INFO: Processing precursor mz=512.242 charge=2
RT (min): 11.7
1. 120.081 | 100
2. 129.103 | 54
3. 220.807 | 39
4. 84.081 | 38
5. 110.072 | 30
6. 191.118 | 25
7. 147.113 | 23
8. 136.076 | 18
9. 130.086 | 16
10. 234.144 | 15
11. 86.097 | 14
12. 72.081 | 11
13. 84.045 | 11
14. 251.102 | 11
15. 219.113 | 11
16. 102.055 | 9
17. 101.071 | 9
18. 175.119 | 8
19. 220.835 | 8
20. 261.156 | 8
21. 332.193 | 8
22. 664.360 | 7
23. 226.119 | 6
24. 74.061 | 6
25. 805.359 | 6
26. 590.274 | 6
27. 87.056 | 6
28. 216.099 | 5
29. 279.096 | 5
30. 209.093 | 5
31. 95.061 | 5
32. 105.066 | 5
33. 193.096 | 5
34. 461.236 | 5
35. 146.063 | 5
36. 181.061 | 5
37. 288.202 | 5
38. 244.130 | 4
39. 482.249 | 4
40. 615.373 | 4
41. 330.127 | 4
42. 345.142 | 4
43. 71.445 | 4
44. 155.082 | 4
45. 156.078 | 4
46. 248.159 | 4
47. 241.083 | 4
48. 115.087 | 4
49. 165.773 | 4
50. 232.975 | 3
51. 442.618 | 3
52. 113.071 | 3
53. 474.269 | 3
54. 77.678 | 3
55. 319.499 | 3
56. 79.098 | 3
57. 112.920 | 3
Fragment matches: y_1 +K at 147.113 | y_2 +N at 261.156 | y_3 +A at 332.193 | y_4 +E at 461.236 | y_5 +E at 590.274 | y_7 +SQ at 805.359 | b_2 +FA at 219.113 | y_1-H2O at 129.103 | y_1-NH3 at 130.086 | y_2-NH3 at 244.130 | a_2 at 191.118 | EEA internal at 330.127 | SQE internal at 345.142 | imm. E-H2O at 84.045 | imm. K-NH3 at 84.081 | imm. N at 87.056 | imm. Q at 101.071 | imm. E at 102.055 | imm. F at 120.081
First choice: FASQEEANK
Confidence: secure
Formula: C43H66N12O17 | Explained intensity: 56% | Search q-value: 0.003 | Protein match: Polyadenylate-binding protein (PF3D7_1224300, Q8I5H4) | Protein positions: 497-505

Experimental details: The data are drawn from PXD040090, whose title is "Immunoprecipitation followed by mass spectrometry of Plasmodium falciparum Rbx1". Sample species: Plasmodium falciparum 3D7. Experimental condition: genotype: episomal PfRbx1-myc expression; treatment: Myc-Trap immunoprecipitation; extract: anti-Myc immunoprecipitate eluate. The protease used was trypsin. Mass spectrometer: Q Exactive HF. Fragmentation method: HCD.